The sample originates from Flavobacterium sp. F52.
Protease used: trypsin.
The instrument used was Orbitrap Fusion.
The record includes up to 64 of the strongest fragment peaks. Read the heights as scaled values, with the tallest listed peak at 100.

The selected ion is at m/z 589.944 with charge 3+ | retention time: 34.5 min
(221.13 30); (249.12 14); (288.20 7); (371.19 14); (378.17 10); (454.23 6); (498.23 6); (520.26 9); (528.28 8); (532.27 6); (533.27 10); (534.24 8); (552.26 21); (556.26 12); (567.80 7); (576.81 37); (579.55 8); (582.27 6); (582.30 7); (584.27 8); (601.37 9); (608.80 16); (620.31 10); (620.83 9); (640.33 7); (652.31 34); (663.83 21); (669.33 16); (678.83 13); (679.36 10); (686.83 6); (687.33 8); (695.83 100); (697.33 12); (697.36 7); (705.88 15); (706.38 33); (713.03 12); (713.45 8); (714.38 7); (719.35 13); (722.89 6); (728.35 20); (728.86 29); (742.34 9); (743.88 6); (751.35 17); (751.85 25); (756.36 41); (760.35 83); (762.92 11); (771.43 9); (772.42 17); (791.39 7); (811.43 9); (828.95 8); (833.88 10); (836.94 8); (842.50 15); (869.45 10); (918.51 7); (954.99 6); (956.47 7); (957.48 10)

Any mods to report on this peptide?
Yes, the peptide carries oxidation on M7.

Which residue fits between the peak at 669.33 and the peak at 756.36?
They sit 87.03 apart, and that matches serine (S) (residue mass 87.03).

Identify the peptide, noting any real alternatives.
TFESSLM(ox)SLSHDELR
Reliability: 0.99

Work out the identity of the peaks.
221.13 a2, 249.12 b2, 288.20 y2, 378.17 b3, 532.27 y4, 552.26 y9++, 556.26 y14+++, 584.27 precursor-NH3+++, 608.80 y10++, 620.31 y11-CH4SO++, 652.31 y11++, 663.83 y12-CH4SO++, 669.33 y5, 686.83 y12-H2O++, 687.33 y12-NH3++, 695.83 y12++, 728.35 y13-CH4SO++, 728.86 y13-CH4SO++ M+1, 751.35 y13-H2O++, 751.85 y13-NH3++, 756.36 y6, 760.35 y13++, 833.88 y14++, 869.45 y7, 956.47 y8